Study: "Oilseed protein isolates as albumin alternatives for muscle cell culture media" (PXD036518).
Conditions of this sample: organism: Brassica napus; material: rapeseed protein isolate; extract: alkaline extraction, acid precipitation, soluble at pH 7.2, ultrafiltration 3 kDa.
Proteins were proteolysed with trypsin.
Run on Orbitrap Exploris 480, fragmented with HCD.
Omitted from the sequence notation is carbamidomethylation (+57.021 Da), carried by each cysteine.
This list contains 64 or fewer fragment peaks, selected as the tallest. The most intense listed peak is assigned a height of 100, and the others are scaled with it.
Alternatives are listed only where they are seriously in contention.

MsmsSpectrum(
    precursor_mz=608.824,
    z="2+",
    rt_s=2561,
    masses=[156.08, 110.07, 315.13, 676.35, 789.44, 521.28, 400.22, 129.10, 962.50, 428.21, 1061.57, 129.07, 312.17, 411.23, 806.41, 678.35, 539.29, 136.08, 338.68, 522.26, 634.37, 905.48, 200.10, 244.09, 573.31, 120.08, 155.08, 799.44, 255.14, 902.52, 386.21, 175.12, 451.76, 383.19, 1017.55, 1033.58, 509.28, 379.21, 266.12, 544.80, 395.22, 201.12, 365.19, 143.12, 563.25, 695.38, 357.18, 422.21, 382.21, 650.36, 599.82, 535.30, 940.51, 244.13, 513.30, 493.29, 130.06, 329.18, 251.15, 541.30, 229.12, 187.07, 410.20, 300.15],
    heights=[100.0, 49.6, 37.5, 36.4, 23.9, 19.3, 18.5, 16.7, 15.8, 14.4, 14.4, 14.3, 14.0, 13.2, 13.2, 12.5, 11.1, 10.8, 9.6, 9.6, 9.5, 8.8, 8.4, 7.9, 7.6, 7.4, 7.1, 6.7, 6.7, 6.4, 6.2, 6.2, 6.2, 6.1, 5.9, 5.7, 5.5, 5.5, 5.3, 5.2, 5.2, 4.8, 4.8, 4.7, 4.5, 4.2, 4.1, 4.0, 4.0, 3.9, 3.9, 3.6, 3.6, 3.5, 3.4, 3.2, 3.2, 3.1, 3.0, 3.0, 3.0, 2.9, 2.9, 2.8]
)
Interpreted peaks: y1 +H at 156.08, y2 +V at 255.14, y3 +G at 312.17, y4 +V at 411.23, y5 +Q at 539.29, y6 +H at 676.35, y6^2 at 338.68, y7 +L at 789.44, y7^2 at 395.22, y8 +I at 902.52, y8^2 at 451.76, y9 +D at 1017.55, y9^2 at 509.28, y10^2 +A at 544.80, y11^2 +G at 573.31, b2 +AG at 129.07, b3 +A at 200.10, b4 +D at 315.13, b5 +I at 428.21, b6 +L at 541.30, b7 +H at 678.35, b8 +Q at 806.41, b9 +V at 905.48, b10 +G at 962.50, b11 +V at 1061.57, y5-NH3 at 522.26, b5-H2O at 410.20, a5 at 400.22, a6 at 513.30, a7 at 650.36, a11 at 1033.58, parent-H2O^2 at 599.82, int(AD) at 187.07, int(DI-CO) at 201.12, int(DI) at 229.12, int(GAD) at 244.09, int(LH) at 251.15, int(HQ) at 266.12, int(ADI) at 300.15, int(GADI) at 357.18, int(HQV) at 365.19, int(LHQ) at 379.21, int(HQVG) at 422.21, H immonium at 110.07
Putative IDs:
1) AGADILHQVGVH - very strong, 99%
Intensity explained: 80% | Backbone bonds with an ion: 11 of 11 | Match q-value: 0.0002 | Neutral mass: 1215.633 Da | Specificity: one end was not made by the enzyme